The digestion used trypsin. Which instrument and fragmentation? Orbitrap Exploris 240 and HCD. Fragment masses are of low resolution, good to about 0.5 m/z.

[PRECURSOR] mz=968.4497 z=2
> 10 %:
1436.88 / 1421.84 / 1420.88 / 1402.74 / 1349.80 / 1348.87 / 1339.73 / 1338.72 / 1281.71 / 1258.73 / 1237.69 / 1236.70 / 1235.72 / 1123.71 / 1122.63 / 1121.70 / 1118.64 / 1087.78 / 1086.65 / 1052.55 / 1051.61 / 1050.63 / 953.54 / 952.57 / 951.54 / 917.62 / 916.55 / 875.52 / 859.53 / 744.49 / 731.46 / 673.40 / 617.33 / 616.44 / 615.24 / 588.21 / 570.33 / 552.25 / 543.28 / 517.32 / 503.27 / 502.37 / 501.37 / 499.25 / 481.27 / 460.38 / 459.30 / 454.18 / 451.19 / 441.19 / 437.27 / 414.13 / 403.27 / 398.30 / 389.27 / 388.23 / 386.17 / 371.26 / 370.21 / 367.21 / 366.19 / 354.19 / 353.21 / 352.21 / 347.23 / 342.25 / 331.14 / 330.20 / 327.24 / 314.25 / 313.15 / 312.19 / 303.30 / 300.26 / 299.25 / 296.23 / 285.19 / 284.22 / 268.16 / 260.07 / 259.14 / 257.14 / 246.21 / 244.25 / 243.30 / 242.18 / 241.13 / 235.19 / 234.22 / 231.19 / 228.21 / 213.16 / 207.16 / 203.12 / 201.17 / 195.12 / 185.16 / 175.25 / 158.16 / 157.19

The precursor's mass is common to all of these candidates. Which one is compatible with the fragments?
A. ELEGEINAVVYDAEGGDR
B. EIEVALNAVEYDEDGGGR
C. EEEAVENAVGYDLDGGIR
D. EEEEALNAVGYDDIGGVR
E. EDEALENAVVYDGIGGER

D
Matched ions (b and y): 3 for A, 4 for B, 5 for C, 14 for D and 3 for E.

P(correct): 99%
Fragment assignments: y1-18 157.19, y1-17 158.16, y1 175.25, a2 231.19, b2-18 241.13, b2 259.14, b3-18 or y4-18 370.21, b3 or y4 388.23, b4-18 499.25, y5 501.37, b4 517.32, b5-18 570.33, b5 588.21, y6 616.44, y6 iso1 617.33, a6 673.40, y7 731.46, y9 951.54, y10 1050.63, y11 1121.70, y12 1235.72, y13 1348.87, y14-17 1402.74